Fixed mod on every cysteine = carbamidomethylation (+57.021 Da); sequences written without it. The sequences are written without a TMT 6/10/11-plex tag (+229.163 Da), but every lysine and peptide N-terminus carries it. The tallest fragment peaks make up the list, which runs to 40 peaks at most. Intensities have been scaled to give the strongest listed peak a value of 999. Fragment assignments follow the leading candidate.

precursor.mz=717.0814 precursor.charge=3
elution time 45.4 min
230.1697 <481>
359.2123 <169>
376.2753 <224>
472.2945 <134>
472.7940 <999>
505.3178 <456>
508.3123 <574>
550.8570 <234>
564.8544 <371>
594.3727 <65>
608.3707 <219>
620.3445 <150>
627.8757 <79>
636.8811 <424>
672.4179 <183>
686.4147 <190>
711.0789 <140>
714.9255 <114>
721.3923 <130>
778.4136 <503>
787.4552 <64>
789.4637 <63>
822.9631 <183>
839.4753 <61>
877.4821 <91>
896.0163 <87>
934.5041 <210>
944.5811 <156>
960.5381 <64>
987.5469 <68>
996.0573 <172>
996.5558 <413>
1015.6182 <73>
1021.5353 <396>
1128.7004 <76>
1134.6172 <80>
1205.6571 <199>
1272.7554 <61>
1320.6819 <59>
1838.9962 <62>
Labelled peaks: 376.2753: y1, 505.3178: y2, 620.3445: y3, 721.3923: y4, 778.4136: y5, 877.4821: y6, 934.5041: y7, 1021.5353: y8, 1134.6172: y9, 1205.6571: y10, 1320.6819: y11, 839.4753: y12^2, 896.0163: y13^2, 359.2123: b1, 472.2945: b2, 944.5811: b4, 472.7940: b4^2, 1015.6182: b5, 508.3123: b5^2, 1128.7004: b6, 564.8544: b6^2, 608.3707: b7^2, 1272.7554: b8, 636.8811: b8^2, 686.4147: b9^2, 714.9255: b10^2, 822.9631: b12^2, 627.8757: b8-H2O^2, 711.0789: precursor-H2O^3, 230.1697: intact tag
Proposed sequence: EIKDAISGVGTDEK - confident, 99%
Modified residues: only the fixed ones; Calculated mass: 2148.2246 Da; Bonds covered: 13 of 13; Residues the ladder does not order: none

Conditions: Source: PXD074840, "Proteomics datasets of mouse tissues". The biological source of the sample is Mus musculus. The sample: strain: C57BL/6N; sex: male and female mixed in TMT set. Proteolysis: trypsin. Acquisition: HCD on Orbitrap Exploris 240.